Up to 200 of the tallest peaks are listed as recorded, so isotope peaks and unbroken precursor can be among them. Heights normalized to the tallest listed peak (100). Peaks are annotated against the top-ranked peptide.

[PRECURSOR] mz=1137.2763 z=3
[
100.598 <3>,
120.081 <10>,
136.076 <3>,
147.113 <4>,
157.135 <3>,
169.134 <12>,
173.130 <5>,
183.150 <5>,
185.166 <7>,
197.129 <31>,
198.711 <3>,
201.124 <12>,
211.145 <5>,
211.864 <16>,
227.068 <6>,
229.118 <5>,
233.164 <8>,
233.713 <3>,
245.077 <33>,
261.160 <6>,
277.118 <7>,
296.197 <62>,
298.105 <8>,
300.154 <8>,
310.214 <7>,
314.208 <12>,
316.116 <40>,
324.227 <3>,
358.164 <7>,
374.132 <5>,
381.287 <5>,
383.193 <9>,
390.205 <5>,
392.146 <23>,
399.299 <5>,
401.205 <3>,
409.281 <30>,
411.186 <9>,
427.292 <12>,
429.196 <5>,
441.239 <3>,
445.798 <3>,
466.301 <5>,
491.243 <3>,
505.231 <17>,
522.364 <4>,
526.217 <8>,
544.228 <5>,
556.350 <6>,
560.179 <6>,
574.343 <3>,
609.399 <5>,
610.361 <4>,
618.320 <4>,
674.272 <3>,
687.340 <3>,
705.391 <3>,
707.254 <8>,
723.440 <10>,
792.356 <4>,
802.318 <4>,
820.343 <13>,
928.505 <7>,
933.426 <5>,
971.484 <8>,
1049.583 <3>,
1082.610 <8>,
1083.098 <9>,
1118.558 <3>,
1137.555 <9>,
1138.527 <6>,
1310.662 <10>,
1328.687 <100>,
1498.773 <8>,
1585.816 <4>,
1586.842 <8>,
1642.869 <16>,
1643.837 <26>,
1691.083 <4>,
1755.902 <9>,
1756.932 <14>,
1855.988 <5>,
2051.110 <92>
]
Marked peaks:
| m/z | ion |
|---|---|
| 147.113 | y1 +K |
| 491.243 | y4 +NET |
| 705.391 | y6 +LT |
| 971.484 | y8 +HE |
| 1118.558 | y9 +F |
| 1328.687 | y11 +PL |
| 1498.773 | y13 +GI |
| 1585.816 | y14 +S |
| 1642.869 | y15 +G |
| 1755.902 | y16 +L |
| 2051.110 | y19 +PVV |
| 1082.610 | y20 2+ +I |
| 245.077 | b2 +ED |
| 316.116 | b3 +A |
| 429.196 | b4 +I |
| 544.228 | b5 +D |
| 820.343 | b7 +EF |
| 933.426 | b8 +I |
| 1310.662 | y11-H2O |
| 227.068 | b2-H2O |
| 298.105 | b3-H2O |
| 411.186 | b4-H2O |
| 526.217 | b5-H2O |
| 802.318 | b7-H2O |
| 401.205 | a4 |
| 169.134 | int. PV-CO |
| 173.130 | int. TV-CO |
| 183.150 | int. IP-CO |
| 197.129 | int. PV |
| 201.124 | int. TV |
| 211.145 | int. IP |
| 229.118 | int. ID |
| 233.164 | int. FI-CO |
| 261.160 | int. FI |
| 277.118 | int. EF |
| 296.197 | int. PVV |
| 310.214 | int. VIP |
| 314.208 | int. ITV |
| 324.227 | int. IPL |
| 358.164 | int. IDE |
| 390.205 | int. EFI |
| 392.146 | int. DEF |
| 409.281 | int. VIPV |
| 427.292 | int. IITV |
| 466.301 | int. PVVLG |
| 505.231 | int. IDEF |
| 120.081 | imm(F) |
Possible sequences:
#1 EDAIDEFIITVIPVVLGSGIPLFHELTNETK | confident, 99%
Modifications: none; Elemental formula: C157H249N35O49; Intensity explained: 76%; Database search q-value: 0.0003; Measured neutral mass: 3408.807 Da; Stretches of unproven order: E1-D2, E6-F7, I9-V11, P13-V15, G19-I20, P21-L22, H24-E25, L26-T27, N28-T30

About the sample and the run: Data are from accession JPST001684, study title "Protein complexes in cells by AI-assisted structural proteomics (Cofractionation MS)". The sample was prepared from Bacillus subtilis subsp. subtilis str. 168. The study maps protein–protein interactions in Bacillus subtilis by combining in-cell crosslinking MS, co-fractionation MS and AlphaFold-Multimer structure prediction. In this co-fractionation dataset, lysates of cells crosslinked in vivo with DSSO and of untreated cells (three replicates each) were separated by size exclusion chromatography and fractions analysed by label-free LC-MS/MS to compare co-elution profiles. Sample details: strain: 168. The digesting enzyme was trypsin. Acquired on Q Exactive.